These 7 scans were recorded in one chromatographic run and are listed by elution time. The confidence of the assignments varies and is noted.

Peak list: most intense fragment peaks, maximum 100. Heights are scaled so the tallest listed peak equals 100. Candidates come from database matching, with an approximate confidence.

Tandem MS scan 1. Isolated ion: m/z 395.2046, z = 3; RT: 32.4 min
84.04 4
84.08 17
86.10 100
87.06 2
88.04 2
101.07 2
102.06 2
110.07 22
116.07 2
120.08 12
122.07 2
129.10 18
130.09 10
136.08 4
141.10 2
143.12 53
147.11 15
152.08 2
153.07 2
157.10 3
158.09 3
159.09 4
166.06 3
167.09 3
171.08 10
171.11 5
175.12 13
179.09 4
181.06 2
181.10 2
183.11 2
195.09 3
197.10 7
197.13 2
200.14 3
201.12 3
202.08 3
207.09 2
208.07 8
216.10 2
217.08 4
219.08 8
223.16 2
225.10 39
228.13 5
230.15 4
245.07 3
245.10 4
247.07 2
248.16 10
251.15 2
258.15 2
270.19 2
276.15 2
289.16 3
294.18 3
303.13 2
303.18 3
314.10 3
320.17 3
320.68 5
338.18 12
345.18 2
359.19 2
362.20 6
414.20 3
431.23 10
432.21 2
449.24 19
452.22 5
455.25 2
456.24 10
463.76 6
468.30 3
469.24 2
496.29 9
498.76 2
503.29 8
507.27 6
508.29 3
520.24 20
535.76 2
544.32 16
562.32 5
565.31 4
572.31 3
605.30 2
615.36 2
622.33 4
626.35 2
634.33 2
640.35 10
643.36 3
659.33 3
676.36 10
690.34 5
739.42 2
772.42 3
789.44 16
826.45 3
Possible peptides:
1) IDESVHSQLR (90%)
Elemental formula: C49H82N16O18
Error: -6.2 ppm
Backbone bonds with an ion: 6 of 9
Precursor neutral mass: 1182.592 Da
Order not fixed by the main ion series: D2-E3, S7-L9
Interpreted peaks:
m/z 84.04: imm. E-H2O
m/z 86.10: imm. L/I
m/z 88.04: imm. D
m/z 101.07: imm. Q
m/z 102.06: imm. E
m/z 110.07: imm. H
m/z 158.09: y1-NH3
m/z 175.12: y1
m/z 201.12: a2
m/z 270.19: y2-H2O
m/z 276.15: y7+++
m/z 320.68: y5++
m/z 452.22: internal VHSQ
m/z 469.24: y8-H2O++
m/z 503.29: y4
m/z 535.76: y9++
m/z 640.35: y5
m/z 739.42: y6
m/z 826.45: y7

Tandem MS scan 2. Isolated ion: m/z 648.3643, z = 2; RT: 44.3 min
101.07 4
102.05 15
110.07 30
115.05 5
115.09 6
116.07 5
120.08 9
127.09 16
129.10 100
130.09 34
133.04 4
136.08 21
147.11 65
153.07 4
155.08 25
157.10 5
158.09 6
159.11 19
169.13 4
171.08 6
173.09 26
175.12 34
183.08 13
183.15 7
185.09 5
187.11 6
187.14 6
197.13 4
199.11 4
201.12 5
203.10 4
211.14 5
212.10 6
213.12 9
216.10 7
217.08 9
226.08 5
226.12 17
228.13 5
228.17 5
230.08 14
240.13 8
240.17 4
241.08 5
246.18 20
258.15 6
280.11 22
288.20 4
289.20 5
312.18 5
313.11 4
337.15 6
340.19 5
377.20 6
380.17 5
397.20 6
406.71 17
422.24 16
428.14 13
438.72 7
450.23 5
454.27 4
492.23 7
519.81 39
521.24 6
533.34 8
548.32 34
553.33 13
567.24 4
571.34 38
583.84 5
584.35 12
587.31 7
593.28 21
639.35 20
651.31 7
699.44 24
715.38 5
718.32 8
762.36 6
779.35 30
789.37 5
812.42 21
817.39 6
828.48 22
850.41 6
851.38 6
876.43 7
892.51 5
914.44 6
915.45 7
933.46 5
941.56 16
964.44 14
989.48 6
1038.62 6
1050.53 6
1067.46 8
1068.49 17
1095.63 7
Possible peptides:
1) EAGPLEKPEVVK (99%)
Elemental formula: C58H98N14O19
Error: +0.6 ppm
Backbone bonds with an ion: 9 of 11
Organism: Mytilus edulis
Precursor neutral mass: 1294.714 Da
Order not fixed by the main ion series: P8-V10
Interpreted peaks:
m/z 102.05: a1
m/z 129.10: y1-H2O
m/z 130.09: y1-NH3
m/z 147.11: y1
m/z 173.09: a2
m/z 183.08: b2-H2O
m/z 226.12: internal AGP
m/z 228.17: y2-H2O
m/z 246.18: y2
m/z 337.15: b4-H2O
m/z 397.20: internal GPLE
m/z 450.23: b5-H2O
m/z 519.81: y9++
m/z 548.32: y10++
m/z 553.33: y5-H2O
m/z 571.34: y5
m/z 583.84: y11++
m/z 639.35: precursor-H2O++
m/z 699.44: y6
m/z 828.48: y7
m/z 933.46: b9-H2O
m/z 941.56: y8
m/z 1038.62: y9
m/z 1050.53: b10
m/z 1095.63: y10
Probably co-isolated: QNHYISPTSPVNYEHR (3+), giving y1 175.12, b3 380.17, y5 718.32, y6 817.39, y7 914.44

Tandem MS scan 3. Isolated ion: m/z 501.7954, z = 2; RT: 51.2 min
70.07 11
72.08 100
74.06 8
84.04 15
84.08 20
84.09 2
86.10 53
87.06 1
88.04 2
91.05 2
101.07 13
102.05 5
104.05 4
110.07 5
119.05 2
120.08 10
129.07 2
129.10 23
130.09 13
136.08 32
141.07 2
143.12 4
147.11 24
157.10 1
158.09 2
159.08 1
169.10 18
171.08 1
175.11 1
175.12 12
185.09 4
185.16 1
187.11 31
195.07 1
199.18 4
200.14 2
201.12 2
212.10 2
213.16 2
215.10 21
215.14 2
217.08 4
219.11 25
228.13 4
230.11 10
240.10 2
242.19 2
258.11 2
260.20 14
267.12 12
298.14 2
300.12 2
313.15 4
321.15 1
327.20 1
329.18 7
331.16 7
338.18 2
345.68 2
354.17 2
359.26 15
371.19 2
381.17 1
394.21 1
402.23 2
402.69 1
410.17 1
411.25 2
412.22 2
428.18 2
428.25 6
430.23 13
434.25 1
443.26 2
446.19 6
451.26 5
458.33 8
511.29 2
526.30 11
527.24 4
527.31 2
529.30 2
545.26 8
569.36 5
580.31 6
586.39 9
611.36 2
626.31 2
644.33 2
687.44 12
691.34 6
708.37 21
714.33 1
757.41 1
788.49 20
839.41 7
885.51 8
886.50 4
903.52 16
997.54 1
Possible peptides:
1) VDTTQVVLK (99%)
Elemental formula: C44H79N11O15
Error: +0.5 ppm
Backbone bonds with an ion: 8 of 8
Organism: Mytilus edulis
Precursor neutral mass: 1001.576 Da
Order not fixed by the main ion series: none
Interpreted peaks:
m/z 72.08: imm. V
m/z 74.06: imm. T
m/z 84.04: imm. Q-NH3
m/z 84.08: imm. K-NH3
m/z 86.10: imm. L/I
m/z 88.04: imm. D
m/z 101.07: imm. Q
m/z 129.10: y1-H2O
m/z 130.09: y1-NH3
m/z 147.11: y1
m/z 185.16: internal VL-CO
m/z 187.11: a2
m/z 200.14: internal QV-CO
m/z 212.10: internal TQ-H2O
m/z 213.16: internal VL
m/z 215.10: b2
m/z 217.08: internal DT
m/z 228.13: internal QV
m/z 230.11: internal TQ
m/z 242.19: y2-H2O
m/z 260.20: y2
m/z 298.14: b3-H2O
m/z 313.15: internal TTQ-H2O
m/z 327.20: internal QVV
m/z 329.18: internal TQV
m/z 331.16: internal TTQ
m/z 359.26: y3
m/z 428.25: internal TQVV
m/z 430.23: internal TTQV
m/z 443.26: y8-H2O++
m/z 446.19: internal DTTQ
m/z 458.33: y4
m/z 527.24: b5-H2O
m/z 545.26: b5
m/z 569.36: y5-NH3
m/z 586.39: y5
m/z 626.31: b6-H2O
m/z 644.33: b6
m/z 687.44: y6
m/z 788.49: y7
m/z 885.51: y8-H2O
m/z 903.52: y8

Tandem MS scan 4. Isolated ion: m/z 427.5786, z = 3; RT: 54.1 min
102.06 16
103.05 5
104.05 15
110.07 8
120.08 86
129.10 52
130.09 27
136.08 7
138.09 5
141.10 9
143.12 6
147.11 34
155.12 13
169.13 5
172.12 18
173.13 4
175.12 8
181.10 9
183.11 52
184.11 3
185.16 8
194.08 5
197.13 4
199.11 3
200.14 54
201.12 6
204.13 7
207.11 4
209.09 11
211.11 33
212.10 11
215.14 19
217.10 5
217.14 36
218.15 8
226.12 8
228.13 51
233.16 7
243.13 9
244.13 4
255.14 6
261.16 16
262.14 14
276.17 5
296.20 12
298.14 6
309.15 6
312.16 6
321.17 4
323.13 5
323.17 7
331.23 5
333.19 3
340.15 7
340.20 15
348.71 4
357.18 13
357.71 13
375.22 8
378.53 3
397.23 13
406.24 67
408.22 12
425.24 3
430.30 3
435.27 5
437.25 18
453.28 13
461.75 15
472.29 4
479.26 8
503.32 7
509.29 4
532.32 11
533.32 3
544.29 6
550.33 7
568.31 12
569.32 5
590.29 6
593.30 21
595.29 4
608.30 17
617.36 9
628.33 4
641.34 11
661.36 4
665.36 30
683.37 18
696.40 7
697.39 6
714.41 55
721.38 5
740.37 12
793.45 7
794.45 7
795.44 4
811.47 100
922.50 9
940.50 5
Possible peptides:
1) LNLEPPNKIDK (99%)
Elemental formula: C57H97N15O18
Error: +0.3 ppm
Backbone bonds with an ion: 9 of 10
Organism: Mytilus edulis
Precursor neutral mass: 1279.714 Da
Order not fixed by the main ion series: L1-N2
Interpreted peaks:
m/z 102.06: imm. E
m/z 129.10: y1-H2O
m/z 130.09: y1-NH3
m/z 147.11: y1
m/z 200.14: a2
m/z 211.11: b2-NH3
m/z 228.13: b2
m/z 244.13: y2-H2O
m/z 262.14: y2
m/z 309.15: internal PPN
m/z 340.20: internal PNK
m/z 348.71: y6-H2O++
m/z 357.18: internal NLE
m/z 357.71: y6++
m/z 375.22: y3
m/z 397.23: y7-H2O++
m/z 406.24: y7++
m/z 437.25: internal PPNK
m/z 453.28: internal PNKI
m/z 461.75: y8-H2O++
m/z 503.32: y4
m/z 550.33: internal PPNKI
m/z 568.31: internal PNKID
m/z 617.36: y5
m/z 665.36: internal PPNKID
m/z 696.40: y6-H2O
m/z 714.41: y6
m/z 793.45: y7-H2O
m/z 811.47: y7
m/z 922.50: y8-H2O
m/z 940.50: y8

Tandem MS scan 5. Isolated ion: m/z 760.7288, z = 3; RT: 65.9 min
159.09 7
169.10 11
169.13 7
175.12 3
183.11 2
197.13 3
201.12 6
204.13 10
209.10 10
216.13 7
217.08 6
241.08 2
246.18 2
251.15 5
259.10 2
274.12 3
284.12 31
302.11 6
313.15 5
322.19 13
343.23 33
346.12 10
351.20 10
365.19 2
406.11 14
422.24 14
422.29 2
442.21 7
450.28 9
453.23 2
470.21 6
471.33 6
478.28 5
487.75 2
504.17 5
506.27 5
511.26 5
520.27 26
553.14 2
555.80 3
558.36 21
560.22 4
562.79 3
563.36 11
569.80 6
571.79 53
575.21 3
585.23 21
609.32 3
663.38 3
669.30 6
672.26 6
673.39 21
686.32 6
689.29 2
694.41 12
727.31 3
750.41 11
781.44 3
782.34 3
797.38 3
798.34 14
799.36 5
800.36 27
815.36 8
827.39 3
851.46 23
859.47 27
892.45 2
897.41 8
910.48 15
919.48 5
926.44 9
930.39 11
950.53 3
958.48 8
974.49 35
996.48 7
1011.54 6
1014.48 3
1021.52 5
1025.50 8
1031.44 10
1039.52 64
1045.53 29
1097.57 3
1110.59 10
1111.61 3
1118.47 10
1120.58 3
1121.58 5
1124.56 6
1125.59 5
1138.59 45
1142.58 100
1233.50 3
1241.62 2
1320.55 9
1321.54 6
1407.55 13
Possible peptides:
1) LKAHLMSEEVPADWDSKPVK (99%)
Elemental formula: C102H162N26O31S
Error: +1.1 ppm
Backbone bonds with an ion: 15 of 19
Organism: Mytilus edulis
Precursor neutral mass: 2279.165 Da
Order not fixed by the main ion series: L1-H4, V19-K20
Interpreted peaks:
m/z 159.09: imm. W
m/z 169.10: internal PA
m/z 169.13: internal VP-CO
m/z 197.13: internal VP
m/z 209.10: internal AH
m/z 216.13: internal SK
m/z 217.08: internal SE
m/z 246.18: y2
m/z 251.15: internal HL
m/z 274.12: internal DW-CO
m/z 284.12: internal PAD
m/z 302.11: internal DW
m/z 322.19: internal AHL
m/z 343.23: y3
m/z 346.12: internal SEE
m/z 422.29: a4
m/z 450.28: b4
m/z 453.23: internal AHLM
m/z 470.21: internal PADW
m/z 471.33: y4
m/z 487.75: y8++
m/z 504.17: internal DWDS
m/z 511.26: b9-H2O++
m/z 520.27: b9++
m/z 558.36: y5
m/z 562.79: y10-H2O++
m/z 563.36: b5
m/z 569.80: b10++
m/z 571.79: y10++
m/z 585.23: internal PADWD
m/z 609.32: b11-H2O++
m/z 672.26: internal PADWDS
m/z 673.39: y6
m/z 694.41: b6
m/z 781.44: b7
m/z 859.47: y7
m/z 910.48: b8
m/z 974.49: y8
m/z 1021.52: b9-H2O
m/z 1039.52: b9
m/z 1045.53: y9
m/z 1110.59: a10
m/z 1120.58: b10-H2O
m/z 1124.56: y10-H2O
m/z 1138.59: b10
m/z 1142.58: y10

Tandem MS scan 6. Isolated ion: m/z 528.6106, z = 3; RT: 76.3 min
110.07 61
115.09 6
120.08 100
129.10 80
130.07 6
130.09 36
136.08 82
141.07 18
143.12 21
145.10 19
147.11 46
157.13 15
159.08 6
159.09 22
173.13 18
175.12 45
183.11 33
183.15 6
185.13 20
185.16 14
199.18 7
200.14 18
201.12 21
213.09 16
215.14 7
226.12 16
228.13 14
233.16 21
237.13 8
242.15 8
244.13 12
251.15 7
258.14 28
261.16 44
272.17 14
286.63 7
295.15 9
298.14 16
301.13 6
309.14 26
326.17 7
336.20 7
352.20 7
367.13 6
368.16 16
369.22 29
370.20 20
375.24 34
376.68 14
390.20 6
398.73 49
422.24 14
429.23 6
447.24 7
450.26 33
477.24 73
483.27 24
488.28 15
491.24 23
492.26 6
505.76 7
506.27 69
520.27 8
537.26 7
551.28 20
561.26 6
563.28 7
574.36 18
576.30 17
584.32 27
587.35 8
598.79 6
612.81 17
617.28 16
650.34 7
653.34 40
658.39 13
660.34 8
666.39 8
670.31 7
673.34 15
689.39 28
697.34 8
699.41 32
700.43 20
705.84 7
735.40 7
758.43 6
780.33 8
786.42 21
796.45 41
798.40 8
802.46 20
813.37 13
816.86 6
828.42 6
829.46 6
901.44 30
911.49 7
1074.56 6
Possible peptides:
1) TALSHYLDVTNPPR (98%)
Elemental formula: C70H110N20O22
Error: -0.2 ppm
Backbone bonds with an ion: 9 of 13
Organism: Mytilus edulis
Precursor neutral mass: 1582.810 Da
Order not fixed by the main ion series: T1-H5
Interpreted peaks:
m/z 110.07: imm. H
m/z 136.08: imm. Y
m/z 145.10: a2
m/z 175.12: y1
m/z 272.17: y2
m/z 352.20: y3-NH3
m/z 369.22: y3
m/z 429.23: internal LDVT
m/z 483.27: y4
m/z 492.26: b5-H2O
m/z 551.28: b10++
m/z 584.32: y5
m/z 673.34: b6
m/z 786.42: b7
m/z 798.40: y7
m/z 901.44: b8
m/z 911.49: y8
m/z 1074.56: y9

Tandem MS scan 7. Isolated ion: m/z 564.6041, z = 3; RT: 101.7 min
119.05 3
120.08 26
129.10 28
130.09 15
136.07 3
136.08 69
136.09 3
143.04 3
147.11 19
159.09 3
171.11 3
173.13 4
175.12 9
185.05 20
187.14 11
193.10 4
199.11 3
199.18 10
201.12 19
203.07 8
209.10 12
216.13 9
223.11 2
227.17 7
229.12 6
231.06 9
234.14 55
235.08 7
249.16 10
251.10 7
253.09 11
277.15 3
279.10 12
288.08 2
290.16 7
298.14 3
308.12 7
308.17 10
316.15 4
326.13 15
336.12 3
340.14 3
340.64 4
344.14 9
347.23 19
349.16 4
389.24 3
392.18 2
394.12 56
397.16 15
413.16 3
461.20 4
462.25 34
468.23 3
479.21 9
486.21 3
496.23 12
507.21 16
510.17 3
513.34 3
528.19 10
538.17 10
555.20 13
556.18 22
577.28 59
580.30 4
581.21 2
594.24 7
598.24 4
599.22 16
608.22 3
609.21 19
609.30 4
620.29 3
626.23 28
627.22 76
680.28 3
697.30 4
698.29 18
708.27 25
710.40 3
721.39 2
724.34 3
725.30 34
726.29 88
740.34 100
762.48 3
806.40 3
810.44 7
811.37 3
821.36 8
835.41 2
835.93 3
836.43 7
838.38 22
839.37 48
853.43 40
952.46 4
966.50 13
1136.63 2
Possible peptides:
1) LDEERPLHYNYDK (60%)
Precursor neutral mass: 1690.790 Da
Interpreted peaks:
m/z 129.10: y1-H2O
m/z 130.09: y1-NH3
m/z 136.08: imm. Y
m/z 147.11: y1
m/z 201.12: a2
m/z 229.12: b2
m/z 340.14: b3-H2O
m/z 577.28: b9++
m/z 740.34: b6
m/z 821.36: y6-H2O
m/z 835.41: b7-H2O
m/z 836.43: b7-NH3
m/z 839.37: y6
m/z 853.43: b7
m/z 952.46: y7

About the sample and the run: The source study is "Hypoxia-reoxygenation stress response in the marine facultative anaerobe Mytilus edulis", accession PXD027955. The biological material was derived from Mytilus edulis. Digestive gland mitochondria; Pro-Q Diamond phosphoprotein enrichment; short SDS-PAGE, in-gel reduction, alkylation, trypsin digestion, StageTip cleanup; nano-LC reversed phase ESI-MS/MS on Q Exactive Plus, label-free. Recorded for this sample: material: digestive gland mitochondria; extract: phosphoprotein enrichment; treatment: hypoxia-reoxygenation (10 min anoxia, 15 min reoxygenation). The proteins were cleaved with trypsin.